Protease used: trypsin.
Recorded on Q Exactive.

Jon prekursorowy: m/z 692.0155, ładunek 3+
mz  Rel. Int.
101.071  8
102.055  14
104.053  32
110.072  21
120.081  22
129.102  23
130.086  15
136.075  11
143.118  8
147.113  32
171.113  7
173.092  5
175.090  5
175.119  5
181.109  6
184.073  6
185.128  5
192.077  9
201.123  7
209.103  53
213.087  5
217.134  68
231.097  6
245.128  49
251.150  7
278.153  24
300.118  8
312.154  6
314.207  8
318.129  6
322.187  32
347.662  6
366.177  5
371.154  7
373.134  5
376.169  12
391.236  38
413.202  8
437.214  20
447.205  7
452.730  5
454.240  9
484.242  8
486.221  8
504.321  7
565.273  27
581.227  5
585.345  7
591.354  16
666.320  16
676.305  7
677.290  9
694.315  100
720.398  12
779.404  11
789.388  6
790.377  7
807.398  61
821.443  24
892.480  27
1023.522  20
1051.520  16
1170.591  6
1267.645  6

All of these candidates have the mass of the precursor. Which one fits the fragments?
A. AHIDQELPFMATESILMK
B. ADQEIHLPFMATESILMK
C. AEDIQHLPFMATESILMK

AHIDQELPFMATESILMK, choice A. Matched b and y ion counts: 20 for A, 16 for B and 16 for C.

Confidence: 0.99
Assigned peaks: 694.315 b6; 217.134 int(PF-CO); 807.398 b7; 209.103 b2; 245.128 int(PF); 391.236 y3; 104.053 imm(M); 147.113 y1; 322.187 b3; 892.480 y8; 565.273 b5; 821.443 y7; 278.153 y2; 129.102 y1-H2O; 120.081 imm(F); 110.072 imm(H); 437.214 b4; 1023.522 y9; 591.354 y5; 666.320 a6; 1051.520 b9; 130.086 y1-NH3; 102.055 imm(E); 720.398 y6; 376.169 int(PFM); 779.404 a7; 677.290 b6-NH3; 300.118 int(TES-H2O); 314.207 int(SIL); 101.071 imm(Q); 486.221 int(IDQE); 251.150 int(HI); 201.123 int(SI); 504.321 y4; 676.305 b6-H2O; 447.205 int(PFMA); 790.377 b7-NH3; 318.129 int(TES); 1170.591 y10; 181.109 a2; 347.662 b6^2; 231.097 int(TE); 1267.645 y11; 789.388 b7-H2O; 452.730 b8^2; 373.134 int(DQE); 173.092 int(AT); 366.177 int(HID); 213.087 int(TE-H2O)